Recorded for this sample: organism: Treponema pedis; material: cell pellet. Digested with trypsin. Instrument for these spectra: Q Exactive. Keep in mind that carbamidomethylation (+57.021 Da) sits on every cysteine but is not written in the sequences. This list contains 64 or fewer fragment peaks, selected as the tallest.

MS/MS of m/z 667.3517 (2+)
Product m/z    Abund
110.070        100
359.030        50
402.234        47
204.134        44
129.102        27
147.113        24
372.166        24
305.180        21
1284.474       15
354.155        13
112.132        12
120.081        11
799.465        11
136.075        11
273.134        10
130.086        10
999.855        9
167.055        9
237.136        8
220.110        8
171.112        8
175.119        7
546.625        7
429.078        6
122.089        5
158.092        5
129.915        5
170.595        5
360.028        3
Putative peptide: FSHYLNVAPTGK
Confidence: firm
Molecular formula: C62H92N16O17
Mass error: +4.7 ppm
Intensity explained: 68%
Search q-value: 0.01
Source protein: Modulator of DNA gyrase (TPE_2008, S5ZPD5)
Order not shown by the fragments: F1-H3, L5-A8
Explained peaks: imm(H) (110.070), y4 (402.234), y2 (204.134), y1-18 (129.102), y1 (147.113), b3 (372.166), y3 (305.180), b3-18 (354.155), imm(F) (120.081), y8 (799.465), imm(Y) (136.075), y1-17 (130.086), int. VA (171.112)